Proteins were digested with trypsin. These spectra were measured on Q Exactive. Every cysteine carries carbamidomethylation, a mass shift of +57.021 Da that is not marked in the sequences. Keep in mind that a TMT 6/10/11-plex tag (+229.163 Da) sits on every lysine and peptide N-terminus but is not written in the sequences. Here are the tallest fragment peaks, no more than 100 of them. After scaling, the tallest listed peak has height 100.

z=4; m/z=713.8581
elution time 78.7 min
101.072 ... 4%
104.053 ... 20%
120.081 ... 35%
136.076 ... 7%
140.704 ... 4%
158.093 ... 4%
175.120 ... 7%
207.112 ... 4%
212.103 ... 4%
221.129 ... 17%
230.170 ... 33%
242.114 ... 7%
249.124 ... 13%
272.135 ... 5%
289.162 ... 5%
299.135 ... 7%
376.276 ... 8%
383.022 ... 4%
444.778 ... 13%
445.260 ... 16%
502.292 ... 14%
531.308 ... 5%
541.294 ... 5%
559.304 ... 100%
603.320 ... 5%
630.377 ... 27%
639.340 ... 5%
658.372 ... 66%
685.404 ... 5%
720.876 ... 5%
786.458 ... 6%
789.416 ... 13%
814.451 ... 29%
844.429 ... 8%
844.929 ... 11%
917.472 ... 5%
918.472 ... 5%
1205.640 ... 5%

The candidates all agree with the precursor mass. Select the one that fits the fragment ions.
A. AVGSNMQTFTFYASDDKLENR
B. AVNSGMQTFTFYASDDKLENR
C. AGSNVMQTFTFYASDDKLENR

Answer C: AGSNVMQTFTFYASDDKLENR. Match counts for b and y ions: 10 for A, 10 for B and 12 for C.

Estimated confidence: 99%
Annotated peaks: 101.072 -> Q immonium | 104.053 -> M immonium | 120.081 -> F immonium | 136.076 -> Y immonium | 158.093 -> y1-NH3 | 175.120 -> y1 | 221.129 -> TF-CO internal | 230.170 -> whole tag | 249.124 -> TF internal | 272.135 -> y2-NH3 | 289.162 -> y2 | 444.778 -> y5^2 | 445.260 -> b3 | 502.292 -> y6^2 | 531.308 -> a4 | 541.294 -> b4-H2O | 559.304 -> b4 | 603.320 -> y8^2 | 630.377 -> a5 | 658.372 -> b5 | 789.416 -> b6 | 844.429 -> y12^2 | 844.929 -> y12^2 M+1 | 917.472 -> b7 | 918.472 -> b7 M+1 | 1205.640 -> y8